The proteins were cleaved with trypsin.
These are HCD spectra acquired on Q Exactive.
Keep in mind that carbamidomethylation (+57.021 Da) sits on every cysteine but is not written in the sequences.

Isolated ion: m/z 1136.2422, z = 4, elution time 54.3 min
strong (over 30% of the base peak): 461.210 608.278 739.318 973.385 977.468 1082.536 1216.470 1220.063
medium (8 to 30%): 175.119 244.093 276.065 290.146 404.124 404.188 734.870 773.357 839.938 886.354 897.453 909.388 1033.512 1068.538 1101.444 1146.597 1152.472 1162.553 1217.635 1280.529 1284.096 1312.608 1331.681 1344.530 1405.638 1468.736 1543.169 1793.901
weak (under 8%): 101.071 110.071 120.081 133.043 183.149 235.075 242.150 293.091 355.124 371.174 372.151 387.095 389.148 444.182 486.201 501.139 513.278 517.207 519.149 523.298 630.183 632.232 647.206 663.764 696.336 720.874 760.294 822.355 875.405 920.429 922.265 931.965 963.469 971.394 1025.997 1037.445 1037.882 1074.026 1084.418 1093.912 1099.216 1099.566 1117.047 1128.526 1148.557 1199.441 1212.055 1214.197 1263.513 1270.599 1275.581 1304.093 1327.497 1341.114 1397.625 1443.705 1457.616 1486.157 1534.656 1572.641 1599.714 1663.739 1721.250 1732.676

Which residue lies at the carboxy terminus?
R, that is, arginine.

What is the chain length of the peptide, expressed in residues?
Its length is 39 residues.

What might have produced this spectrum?
  AREGVMEFLLANHPLDCPICDQGGECDLQDQSM[Oxidation]MFGNDR (confidence 98%)

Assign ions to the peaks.
imm. Q = 101.071; imm. H = 110.071; imm. F = 120.081; imm. C(cam) = 133.043; y1 = 175.119; int SM[Oxidation] = 235.075; int LQ = 242.150; int DQ = 244.093; int DC = 276.065; y2 = 290.146; int CPI = 371.174; int QDQ = 372.151; int LDC = 389.148; int CDQ = 404.124; y3 = 404.188; y4-NH3 = 444.182; y4 = 461.210; int PLDC = 486.201; b5 = 513.278; int ICDQ = 517.207; y5 = 608.278; y11-H2O++ = 663.764; int PLDCPI = 696.336; b13++ = 734.870; y6 = 739.318; b7 = 773.357; y7-CH4SO = 822.355; b15++ = 839.938; b23+++ = 875.405; y7 = 886.354; b16++ = 897.453; y8-CH4SO = 909.388; b8 = 920.429; y8 = 973.385; b17++ = 977.468; b18++ = 1025.997; b9 = 1033.512; y9-CH4SO = 1037.445; b19-NH3++ = 1074.026; b19++ = 1082.536; y9-NH3 = 1084.418; y9 = 1101.444; b10 = 1146.597; y10-CH4SO = 1152.472; b20++ = 1162.553; y10-NH3 = 1199.441; y10 = 1216.470; b11 = 1217.635; b21++ = 1220.063; b22-NH3++ = 1275.581; y11-CH4SO = 1280.529; b22++ = 1284.096; b23-NH3++ = 1304.093; b23++ = 1312.608; y11-NH3 = 1327.497; b12 = 1331.681; b24++ = 1341.114; y11 = 1344.530; b25++ = 1405.638; y12 = 1457.616; b13 = 1468.736; b27-NH3++ = 1534.656; b27++ = 1543.169; y13 = 1572.641; b28++ = 1599.714; b29++ = 1663.739; b30++ = 1721.250; y14 = 1732.676; b16 = 1793.901